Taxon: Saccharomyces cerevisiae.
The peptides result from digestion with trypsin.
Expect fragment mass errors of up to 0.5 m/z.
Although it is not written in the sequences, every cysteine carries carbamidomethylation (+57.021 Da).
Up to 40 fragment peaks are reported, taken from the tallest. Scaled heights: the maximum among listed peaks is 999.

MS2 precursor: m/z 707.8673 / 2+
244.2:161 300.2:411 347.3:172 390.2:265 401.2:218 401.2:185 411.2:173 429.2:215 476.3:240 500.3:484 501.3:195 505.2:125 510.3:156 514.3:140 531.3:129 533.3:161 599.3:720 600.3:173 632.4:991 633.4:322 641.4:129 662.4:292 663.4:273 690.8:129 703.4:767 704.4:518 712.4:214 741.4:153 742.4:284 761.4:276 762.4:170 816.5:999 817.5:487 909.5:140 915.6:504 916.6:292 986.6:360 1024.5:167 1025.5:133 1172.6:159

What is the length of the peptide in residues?
It has 14 residues.

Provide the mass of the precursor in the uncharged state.
(m/z − 1.00728) × 2 = 1413.720 Da.

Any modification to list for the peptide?
No, none.

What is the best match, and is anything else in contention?
AEVEAVLAGVEAEK
Chance of being right: 90%

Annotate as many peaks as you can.
b3: 300.2
y3: 347.3
a4: 401.2
b4-H2O: 411.2
b4: 429.2
y4: 476.3
b5: 500.3
b5 isotope: 501.3
b6: 599.3
b6 isotope: 600.3
y6: 632.4
y6 isotope: 633.4
y7: 703.4
b7: 712.4
y8: 816.5
y8 isotope: 817.5
y9: 915.6
y9 isotope: 916.6
y10: 986.6